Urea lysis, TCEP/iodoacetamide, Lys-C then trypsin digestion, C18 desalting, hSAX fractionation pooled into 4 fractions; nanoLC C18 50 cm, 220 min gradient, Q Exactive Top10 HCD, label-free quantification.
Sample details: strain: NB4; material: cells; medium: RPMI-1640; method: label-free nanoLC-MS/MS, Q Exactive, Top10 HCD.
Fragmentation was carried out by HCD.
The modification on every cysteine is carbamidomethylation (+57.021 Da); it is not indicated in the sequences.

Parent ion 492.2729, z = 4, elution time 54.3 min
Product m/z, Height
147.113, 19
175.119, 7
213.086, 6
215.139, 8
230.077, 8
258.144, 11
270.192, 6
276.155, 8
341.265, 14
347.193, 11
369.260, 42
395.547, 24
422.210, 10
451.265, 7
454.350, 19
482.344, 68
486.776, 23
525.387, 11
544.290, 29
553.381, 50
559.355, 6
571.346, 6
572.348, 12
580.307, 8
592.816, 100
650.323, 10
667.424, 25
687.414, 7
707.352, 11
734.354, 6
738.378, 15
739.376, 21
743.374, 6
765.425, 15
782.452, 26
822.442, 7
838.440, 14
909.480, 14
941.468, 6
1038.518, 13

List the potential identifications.
#1 RIVLANDPDADRLAVAEK, very high

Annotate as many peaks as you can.
| m/z | ion |
|---|---|
| 147.113 | y(1)+ |
| 213.086 | internal DP |
| 230.077 | internal ND |
| 258.144 | y(2)-H2O+ |
| 270.192 | b(2)+ |
| 276.155 | y(2)+ |
| 341.265 | a(3)+ |
| 347.193 | y(3)+ |
| 369.260 | b(3)+ |
| 395.547 | y(11)+++ |
| 454.350 | a(4)+ |
| 482.344 | b(4)+ |
| 486.776 | y(9)++ |
| 525.387 | a(5)+ |
| 544.290 | y(10)++ |
| 553.381 | b(5)+ |
| 592.816 | y(11)++ |
| 650.323 | y(12)++ |
| 667.424 | b(6)+ |
| 707.352 | y(13)++ |
| 734.354 | y(14)-NH3++ |
| 765.425 | b(7)-NH3+ |
| 782.452 | b(7)+ |

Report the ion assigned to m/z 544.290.
The ion observed at m/z 544.290 is y(10)++. It represents the last 10 residues (DADRLAVAEK), charge 2+.

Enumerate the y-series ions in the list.
y1, y2, y3, y9, y10, y11, y12 and y13.